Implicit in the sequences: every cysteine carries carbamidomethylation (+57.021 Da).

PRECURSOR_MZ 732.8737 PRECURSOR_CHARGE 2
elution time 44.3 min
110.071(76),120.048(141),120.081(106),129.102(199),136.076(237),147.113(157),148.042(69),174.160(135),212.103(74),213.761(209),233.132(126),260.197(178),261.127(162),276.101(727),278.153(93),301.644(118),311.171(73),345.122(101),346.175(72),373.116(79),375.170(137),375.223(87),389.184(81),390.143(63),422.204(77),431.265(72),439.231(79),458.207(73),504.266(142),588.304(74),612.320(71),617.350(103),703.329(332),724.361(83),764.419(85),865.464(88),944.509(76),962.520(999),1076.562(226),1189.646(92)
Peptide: GAM[Oxidation]LNPTFIEDIK
Confidence in the match: confident
Alternative assignments: none close
PTMs: oxidation on M3
Chemical formula: C65H105N15O21S
Error: -0.1 ppm
Measured neutral mass: 1463.733 Da
Stretches of unproven order: G1-M3
Fragment assignments:
- y1, 147.11
- y2, 260.20
- y3, 375.22
- y4, 504.27
- y5, 617.35
- y6, 764.42
- y7, 865.46
- y8, 962.52
- y9, 1076.56
- y10, 1189.65
- b3, 276.10
- b4, 389.18
- y1-18, 129.10
- y8-18, 944.51
- b3-64, 212.10
- b5-64, 439.23
- p-17(2+), 724.36
- int(M[Oxidation]L-28), 233.13
- int(M[Oxidation]L), 261.13
- int(PTF), 346.18
- int(M[Oxidation]LN), 375.17
- int(PTFIE), 588.30
- int(PTFIED), 703.33
- imm F, 120.08

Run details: The material is from Xenopus laevis. The sample: material: calvaria bone (frontoparietal); time: stage NF60 (metamorphic tadpole). Protein cleavage by trypsin. Which instrument and fragmentation? Q Exactive HF-X and HCD.